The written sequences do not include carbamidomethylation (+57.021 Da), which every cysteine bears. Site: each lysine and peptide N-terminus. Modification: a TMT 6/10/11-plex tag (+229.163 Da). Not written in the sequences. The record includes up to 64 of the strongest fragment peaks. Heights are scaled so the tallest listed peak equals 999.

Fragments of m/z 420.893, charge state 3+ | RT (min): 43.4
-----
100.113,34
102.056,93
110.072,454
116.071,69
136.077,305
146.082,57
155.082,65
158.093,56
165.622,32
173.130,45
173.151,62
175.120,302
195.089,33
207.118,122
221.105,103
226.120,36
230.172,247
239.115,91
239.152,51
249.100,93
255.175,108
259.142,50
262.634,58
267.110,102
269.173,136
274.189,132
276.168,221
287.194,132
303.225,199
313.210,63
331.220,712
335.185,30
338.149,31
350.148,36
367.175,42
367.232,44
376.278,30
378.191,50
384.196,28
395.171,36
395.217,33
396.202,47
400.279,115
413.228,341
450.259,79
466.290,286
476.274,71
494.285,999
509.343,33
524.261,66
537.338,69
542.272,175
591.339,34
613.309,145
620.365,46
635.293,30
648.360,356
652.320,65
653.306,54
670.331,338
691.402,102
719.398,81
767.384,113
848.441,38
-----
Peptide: TYPGAEHTR (firm, 99%)
Modified residues: only the fixed ones
Formula: C52[13C]4H86N15[15N]O17
Monoisotopic mass: 1259.6461 Da
Backbone bonds with an ion: 8 of 8
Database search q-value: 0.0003
From protein: Metal dependent phosphohydrolase (Dhaf_4439, B8FVP2)
Location: 46-54
Protein's organism: Desulfitobacterium hafniense
Observed mass: 1259.657 Da
Order not fixed by the main ion series: none
Assigned peaks:
175.120	y(1)
276.168	y(2)
413.228	y(3)
207.118	y(3)^2+
542.272	y(4)
613.309	y(5)
670.331	y(6)
767.384	y(7)
384.196	y(7)^2+
331.220	b(1)
494.285	b(2)
591.339	b(3)
648.360	b(4)
719.398	b(5)
848.441	b(6)
158.093	y(1)-17
259.142	y(2)-17
395.217	y(3)-18
396.202	y(3)-17
524.261	y(4)-18
262.634	y(4)-18^2+
652.320	y(6)-18
653.306	y(6)-17
476.274	b(2)-18
303.225	a(1)
466.290	a(2)
620.365	a(4)
691.402	a(5)
155.082	int(PG)
221.105	int(HT-18)
226.120	int(PGA)
239.115	int(HT)
249.100	int(EH-18)
267.110	int(EH)
338.149	int(AEH)
395.171	int(GAEH)
102.056	Imm-E
110.072	Imm-H
136.077	Imm-Y
230.172	whole tag

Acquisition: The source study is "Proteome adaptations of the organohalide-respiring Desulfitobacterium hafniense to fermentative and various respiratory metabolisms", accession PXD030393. Source species: Desulfitobacterium hafniense DCB-2. Conditions of this sample: strain: DCB-2; material: cells; extract: OFF-Gel peptide fraction; fraction: 09. The protease used was trypsin. Instrument: Orbitrap Fusion Lumos (fragmentation by HCD).